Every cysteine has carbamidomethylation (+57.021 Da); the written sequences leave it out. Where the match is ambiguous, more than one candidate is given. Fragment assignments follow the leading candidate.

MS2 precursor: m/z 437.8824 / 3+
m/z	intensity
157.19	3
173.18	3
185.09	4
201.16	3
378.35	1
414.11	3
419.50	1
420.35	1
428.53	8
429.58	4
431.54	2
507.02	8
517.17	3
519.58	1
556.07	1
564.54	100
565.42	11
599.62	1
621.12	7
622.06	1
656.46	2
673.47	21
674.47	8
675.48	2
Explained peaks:
ion	m/z
a2	157.19
b2	185.09
y7(2+)	414.11
y8(2+)	507.02
y9(2+)	564.54
y10(2+)	621.12
Best hit: ALDWAVDEHQK
ID confidence: 0.99
Precursor error: -0.1 ppm; Bond coverage: 4 of 10; Precursor neutral mass: 1310.625 Da; Residues the ladder does not order: A5-K11

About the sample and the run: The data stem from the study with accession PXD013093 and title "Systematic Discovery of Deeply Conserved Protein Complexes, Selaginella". Material from Selaginella moellendorffii was analysed. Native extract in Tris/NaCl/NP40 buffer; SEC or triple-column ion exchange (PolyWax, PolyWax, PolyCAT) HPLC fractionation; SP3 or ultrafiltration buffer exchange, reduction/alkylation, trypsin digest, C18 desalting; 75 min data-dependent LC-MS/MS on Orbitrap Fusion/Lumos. Experimental condition: run type: fraction series; material: green tissue; extract: native protein extract, size exclusion chromatography; fraction: SEC fraction 30. Digestion enzyme: trypsin. Instrument | Orbitrap Fusion Lumos. Fragment tolerance: 0.5 m/z.